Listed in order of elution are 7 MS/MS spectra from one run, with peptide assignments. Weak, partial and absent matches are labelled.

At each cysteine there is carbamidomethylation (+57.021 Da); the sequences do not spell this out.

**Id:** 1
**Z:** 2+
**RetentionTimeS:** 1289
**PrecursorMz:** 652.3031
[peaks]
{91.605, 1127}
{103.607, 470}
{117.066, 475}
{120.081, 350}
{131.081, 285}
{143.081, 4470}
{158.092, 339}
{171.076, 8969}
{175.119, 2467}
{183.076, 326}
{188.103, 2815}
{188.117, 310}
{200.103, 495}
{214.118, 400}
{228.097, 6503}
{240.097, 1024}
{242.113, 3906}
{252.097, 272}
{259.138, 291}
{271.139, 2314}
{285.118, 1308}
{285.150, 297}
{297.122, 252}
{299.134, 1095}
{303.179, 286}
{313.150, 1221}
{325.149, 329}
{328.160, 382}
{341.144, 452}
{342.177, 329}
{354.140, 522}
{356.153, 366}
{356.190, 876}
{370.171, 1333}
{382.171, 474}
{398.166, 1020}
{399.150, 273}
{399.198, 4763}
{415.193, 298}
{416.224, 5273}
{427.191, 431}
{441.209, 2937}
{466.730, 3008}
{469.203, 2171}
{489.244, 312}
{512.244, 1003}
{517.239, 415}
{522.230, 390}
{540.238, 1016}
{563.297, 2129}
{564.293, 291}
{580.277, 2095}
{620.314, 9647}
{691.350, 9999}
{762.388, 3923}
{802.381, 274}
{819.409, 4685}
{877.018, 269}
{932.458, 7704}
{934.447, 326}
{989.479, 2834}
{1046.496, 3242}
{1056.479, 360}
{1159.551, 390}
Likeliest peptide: GSP[+15.9949]GGP[+15.9949]GAAGFP[+15.9949]GAR (confidence 0.75)
Fragment assignments: 117.066 [a2]; 120.081 [imm F]; 143.081 [internal-AA]; 158.092 [y1-NH3]; 171.076 [internal-P[+15.9949]G]; 175.119 [y1]; 200.103 [internal-GAA]; 228.097 [internal-P[+15.9949]GG]; 240.097 [b3-H2O]; 242.113 [internal-P[+15.9949]GA]; 285.118 [internal-GGP[+15.9949]G]; 297.122 [b4-H2O]; 299.134 [internal-GP[+15.9949]GA]; 303.179 [y3]; 313.150 [internal-P[+15.9949]GAA]; 341.144 [internal-P[+15.9949]GGP[+15.9949]]; 354.140 [b5-H2O]; 370.171 [internal-P[+15.9949]GAAG]; 398.166 [internal-P[+15.9949]GGP[+15.9949]G]; 399.198 [y4-NH3]; 416.224 [y4]; 466.730 [y10 2+]; 469.203 [internal-P[+15.9949]GGP[+15.9949]GA]; 517.239 [internal-P[+15.9949]GAAGF]; 563.297 [y5]; 580.277 [y13 2+]; 620.314 [y6]; 691.350 [y7]; 762.388 [y8]; 802.381 [y9-NH3]; 819.409 [y9]; 932.458 [y10]; 989.479 [y11]; 1046.496 [y12]; 1159.551 [y13]

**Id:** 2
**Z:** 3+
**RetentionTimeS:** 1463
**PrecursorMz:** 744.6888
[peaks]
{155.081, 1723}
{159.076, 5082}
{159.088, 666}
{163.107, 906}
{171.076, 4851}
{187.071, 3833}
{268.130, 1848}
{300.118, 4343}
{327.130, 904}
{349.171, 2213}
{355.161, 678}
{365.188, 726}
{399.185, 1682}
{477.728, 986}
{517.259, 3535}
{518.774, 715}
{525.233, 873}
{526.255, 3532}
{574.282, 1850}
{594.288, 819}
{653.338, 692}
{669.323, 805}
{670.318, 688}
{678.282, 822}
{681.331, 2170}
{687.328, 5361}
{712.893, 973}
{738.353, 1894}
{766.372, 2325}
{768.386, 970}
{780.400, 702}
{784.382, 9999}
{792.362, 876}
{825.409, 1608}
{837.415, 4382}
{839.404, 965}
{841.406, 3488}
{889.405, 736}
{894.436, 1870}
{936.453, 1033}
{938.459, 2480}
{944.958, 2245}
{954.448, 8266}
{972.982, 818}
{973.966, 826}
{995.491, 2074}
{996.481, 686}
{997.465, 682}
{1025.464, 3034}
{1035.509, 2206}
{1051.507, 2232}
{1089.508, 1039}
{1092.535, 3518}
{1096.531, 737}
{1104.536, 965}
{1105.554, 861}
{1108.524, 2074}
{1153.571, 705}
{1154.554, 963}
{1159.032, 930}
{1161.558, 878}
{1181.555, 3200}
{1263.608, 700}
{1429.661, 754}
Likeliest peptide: unidentified

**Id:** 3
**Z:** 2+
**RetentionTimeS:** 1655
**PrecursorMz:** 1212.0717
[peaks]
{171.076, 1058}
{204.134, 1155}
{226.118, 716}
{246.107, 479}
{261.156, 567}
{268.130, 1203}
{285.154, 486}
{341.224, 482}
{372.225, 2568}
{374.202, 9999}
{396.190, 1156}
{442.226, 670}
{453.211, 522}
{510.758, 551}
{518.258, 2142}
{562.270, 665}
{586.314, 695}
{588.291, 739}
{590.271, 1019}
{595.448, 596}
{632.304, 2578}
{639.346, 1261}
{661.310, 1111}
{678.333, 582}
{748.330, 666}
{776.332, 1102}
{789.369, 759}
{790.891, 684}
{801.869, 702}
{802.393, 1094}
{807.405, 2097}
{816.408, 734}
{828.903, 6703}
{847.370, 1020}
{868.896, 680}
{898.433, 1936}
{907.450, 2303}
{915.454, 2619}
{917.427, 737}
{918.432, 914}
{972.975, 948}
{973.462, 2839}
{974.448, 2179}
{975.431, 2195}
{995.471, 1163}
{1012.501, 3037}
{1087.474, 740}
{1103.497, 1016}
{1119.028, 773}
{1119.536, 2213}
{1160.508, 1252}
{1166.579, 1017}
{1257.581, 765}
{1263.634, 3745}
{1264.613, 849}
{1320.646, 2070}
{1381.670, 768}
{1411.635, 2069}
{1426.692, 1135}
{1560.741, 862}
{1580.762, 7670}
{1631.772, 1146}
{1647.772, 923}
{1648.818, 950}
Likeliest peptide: GEP[+15.9949]GPQGHAGAQGPPGPP[+15.9949]GINGSP[+15.9949]GGK (confidence 0.65)
Fragment assignments: 171.076 [internal-P[+15.9949]G]; 204.134 [y2]; 226.118 [internal-PQ]; 261.156 [y3]; 268.130 [internal-P[+15.9949]GP]; 285.154 [internal-GIN]; 374.202 [y4]; 396.190 [internal-P[+15.9949]GPQ]; 453.211 [internal-P[+15.9949]GPQG]; 518.258 [y6]; 590.271 [internal-P[+15.9949]GPQGH]; 632.304 [y7]; 776.332 [b8]; 802.393 [y9]; 847.370 [b9]; 898.433 [y10-NH3]; 915.454 [y10]; 975.431 [b11]; 995.471 [y11-NH3]; 1012.501 [y11]; 1103.497 [b12]; 1119.028 [y25 2+]; 1160.508 [b13]; 1166.579 [y13]; 1257.581 [b14]; 1263.634 [y14]; 1320.646 [y15]; 1411.635 [b16]

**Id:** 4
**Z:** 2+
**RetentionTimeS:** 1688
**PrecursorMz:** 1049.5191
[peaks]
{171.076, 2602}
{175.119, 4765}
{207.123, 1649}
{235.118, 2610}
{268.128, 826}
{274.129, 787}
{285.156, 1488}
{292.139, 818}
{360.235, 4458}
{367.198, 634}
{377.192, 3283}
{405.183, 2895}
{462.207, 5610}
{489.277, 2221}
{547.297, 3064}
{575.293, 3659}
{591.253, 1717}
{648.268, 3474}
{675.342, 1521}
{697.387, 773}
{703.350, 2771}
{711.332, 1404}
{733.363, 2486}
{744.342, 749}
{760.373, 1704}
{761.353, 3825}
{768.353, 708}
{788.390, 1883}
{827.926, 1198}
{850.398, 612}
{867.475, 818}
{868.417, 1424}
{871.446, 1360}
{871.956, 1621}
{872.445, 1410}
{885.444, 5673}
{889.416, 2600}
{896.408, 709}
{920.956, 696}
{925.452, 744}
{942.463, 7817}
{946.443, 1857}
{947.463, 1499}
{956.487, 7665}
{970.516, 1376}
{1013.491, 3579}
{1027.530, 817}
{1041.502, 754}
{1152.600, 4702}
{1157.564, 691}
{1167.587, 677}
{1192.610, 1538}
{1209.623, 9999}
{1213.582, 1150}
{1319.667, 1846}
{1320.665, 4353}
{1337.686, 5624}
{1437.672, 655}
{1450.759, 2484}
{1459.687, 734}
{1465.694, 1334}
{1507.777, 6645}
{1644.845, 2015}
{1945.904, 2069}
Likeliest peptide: GEP[+15.9949]GPHGIQGPIGPP[+15.9949]GEEGKR (confidence 0.75)
Fragment assignments: 171.076 [internal-P[+15.9949]G]; 175.119 [y1]; 207.123 [internal-PH-CO]; 235.118 [internal-PH]; 268.128 [internal-P[+15.9949]GP]; 292.139 [internal-GPH]; 360.235 [y3]; 462.207 [internal-P[+15.9949]GPHG]; 489.277 [y4]; 575.293 [internal-P[+15.9949]GPHGI]; 591.253 [b6]; 648.268 [b7]; 675.342 [y6]; 703.350 [b15-H2O 2+]; 733.363 [a8]; 761.353 [b8]; 788.390 [y7]; 868.417 [y8-NH3]; 871.446 [y17 2+]; 885.444 [y8]; 889.416 [b9]; 942.463 [y9]; 946.443 [b10]; 956.487 [y19 2+]; 1152.600 [y11]; 1209.623 [y12]; 1319.667 [y13-H2O]; 1320.665 [y13-NH3]; 1337.686 [y13]; 1450.759 [y14]; 1507.777 [y15]; 1644.845 [y16]

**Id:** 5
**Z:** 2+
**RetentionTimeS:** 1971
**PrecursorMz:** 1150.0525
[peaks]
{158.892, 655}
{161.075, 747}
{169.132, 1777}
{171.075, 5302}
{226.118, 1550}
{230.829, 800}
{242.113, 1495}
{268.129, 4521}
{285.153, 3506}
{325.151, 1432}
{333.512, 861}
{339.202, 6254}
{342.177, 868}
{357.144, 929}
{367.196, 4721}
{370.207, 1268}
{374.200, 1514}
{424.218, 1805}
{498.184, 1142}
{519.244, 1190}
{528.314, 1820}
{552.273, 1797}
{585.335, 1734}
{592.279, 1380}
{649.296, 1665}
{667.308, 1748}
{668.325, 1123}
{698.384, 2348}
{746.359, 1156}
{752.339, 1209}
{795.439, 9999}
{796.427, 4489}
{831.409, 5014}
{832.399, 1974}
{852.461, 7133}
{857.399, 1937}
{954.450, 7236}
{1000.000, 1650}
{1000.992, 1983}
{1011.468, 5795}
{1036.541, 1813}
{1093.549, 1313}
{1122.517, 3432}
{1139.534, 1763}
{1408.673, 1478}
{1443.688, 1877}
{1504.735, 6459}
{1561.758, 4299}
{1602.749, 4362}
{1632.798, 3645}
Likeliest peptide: GEGGPP[+15.9949]GVAGPP[+15.9949]GGSGP[+15.9949]AGPP[+15.9949]GPQGVK (confidence 0.35)
Fragment assignments: 226.118 [internal-AGP]; 242.113 [internal-GP[+15.9949]A]; 268.129 [internal-GPP[+15.9949]]; 285.153 [internal-QGV]; 325.151 [internal-GGPP[+15.9949]]; 367.196 [internal-PP[+15.9949]GV]; 528.314 [y5]; 585.335 [y6]; 649.296 [b8-H2O]; 667.308 [b8]; 698.384 [y7]; 795.439 [y8]; 852.461 [y9]; 1000.000 [y23 2+]; 1036.541 [y11]; 1504.735 [y17]; 1561.758 [y18]; 1632.798 [y19]

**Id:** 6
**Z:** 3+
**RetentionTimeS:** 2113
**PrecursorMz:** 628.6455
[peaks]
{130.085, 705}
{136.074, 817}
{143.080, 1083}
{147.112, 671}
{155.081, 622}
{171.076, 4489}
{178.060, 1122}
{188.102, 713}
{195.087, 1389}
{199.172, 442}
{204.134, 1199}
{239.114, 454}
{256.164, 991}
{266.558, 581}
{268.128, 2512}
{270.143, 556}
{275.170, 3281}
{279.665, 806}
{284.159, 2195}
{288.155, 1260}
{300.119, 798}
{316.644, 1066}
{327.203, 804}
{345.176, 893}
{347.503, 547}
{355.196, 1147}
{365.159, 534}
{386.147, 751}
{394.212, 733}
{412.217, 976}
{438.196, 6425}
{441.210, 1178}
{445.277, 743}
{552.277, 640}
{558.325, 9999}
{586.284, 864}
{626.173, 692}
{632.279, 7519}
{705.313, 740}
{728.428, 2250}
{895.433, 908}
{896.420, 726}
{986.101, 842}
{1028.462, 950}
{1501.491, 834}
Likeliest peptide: GHP[+15.9949]GPP[+15.9949]GPP[+15.9949]GEQGLP[+15.9949]GLAGK (confidence 0.65)
Fragment assignments: 130.085 [y1-NH3]; 143.080 [internal-P[+15.9949]G-CO]; 147.112 [y1]; 155.081 [internal-GP]; 171.076 [internal-P[+15.9949]G]; 195.087 [b2]; 204.134 [y2]; 268.128 [internal-P[+15.9949]GP]; 275.170 [y3]; 279.665 [y6 2+]; 284.159 [internal-GLP[+15.9949]]; 300.119 [internal-P[+15.9949]GE]; 316.644 [b7 2+]; 355.196 [internal-P[+15.9949]GLA]; 365.159 [b4]; 412.217 [internal-QGLP[+15.9949]]; 438.196 [internal-P[+15.9949]GPP[+15.9949]G]; 445.277 [y5]; 558.325 [y6]; 632.279 [b7]; 728.428 [y8]

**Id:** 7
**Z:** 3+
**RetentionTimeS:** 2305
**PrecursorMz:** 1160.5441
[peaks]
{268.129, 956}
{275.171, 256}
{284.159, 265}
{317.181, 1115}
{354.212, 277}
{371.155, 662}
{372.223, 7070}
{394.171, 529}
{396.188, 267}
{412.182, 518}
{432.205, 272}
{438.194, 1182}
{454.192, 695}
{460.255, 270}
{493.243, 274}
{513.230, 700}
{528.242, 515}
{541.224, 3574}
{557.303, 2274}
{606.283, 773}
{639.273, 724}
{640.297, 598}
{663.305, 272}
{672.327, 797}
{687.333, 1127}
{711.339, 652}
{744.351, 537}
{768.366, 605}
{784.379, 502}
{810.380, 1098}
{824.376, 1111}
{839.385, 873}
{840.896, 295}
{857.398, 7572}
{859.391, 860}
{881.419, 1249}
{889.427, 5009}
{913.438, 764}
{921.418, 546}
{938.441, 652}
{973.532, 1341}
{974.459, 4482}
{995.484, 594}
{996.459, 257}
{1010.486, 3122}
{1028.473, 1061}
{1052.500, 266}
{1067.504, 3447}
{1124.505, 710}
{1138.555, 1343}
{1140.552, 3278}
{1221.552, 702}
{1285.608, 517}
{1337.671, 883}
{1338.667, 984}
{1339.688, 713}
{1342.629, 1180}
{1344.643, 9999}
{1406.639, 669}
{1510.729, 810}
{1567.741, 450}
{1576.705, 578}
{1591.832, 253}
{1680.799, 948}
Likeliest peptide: GPP[+15.9949]GPMGPPGLAGPPGESGREGAPGAEGSPGRDGSPGAK as its M+1 isotope (confidence 0.45); else GPPGPMGPP[+15.9949]GLAGPPGESGREGAPGAEGSPGRDGSPGAK as its M+1 isotope (confidence 0.10)
Fragment assignments, taking the likeliest candidate: 268.129 [b3]; 275.171 [y3]; 354.212 [y4-H2O]; 371.155 [internal-PGES]; 372.223 [y4]; 412.182 [internal-PGAEG]; 663.305 [y15-NH3 2+]; 711.339 [y16-H2O 2+]; 784.379 [y18 2+]; 1285.608 [y14]; 1342.629 [y15]; 1510.729 [y17]; 1567.741 [y18]

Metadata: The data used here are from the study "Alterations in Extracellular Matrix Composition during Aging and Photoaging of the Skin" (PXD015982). The origin of the sample is Homo sapiens. The study examines how intrinsic aging and photoaging change the proteomic composition of the human dermal extracellular matrix. Skin from six donors in two groups (likely young and aged) was sampled at the hip, the inner arm (sun-protected) and the forearm (sun-exposed). Each sample was split into sequential cellular, soluble ECM and insoluble ECM fractions, which were analysed separately. Cryo-milled skin was extracted step-wise into a cellular fraction (NaCl/CHAPS), a soluble ECM fraction (chaotrope) and an insoluble ECM fraction (CNBr digest). Each fraction was digested by FASP with trypsin and analysed by nanoLC C18 120-min gradient on an LTQ Orbitrap Velos with top-20 CID. Sample conditions: material: skin, inner arm (sun-protected); extract: insoluble ECM fraction (CNBr digest). Enzymatic digestion was performed using trypsin. Recorded with HCD fragmentation (instrument: LTQ Orbitrap Velos).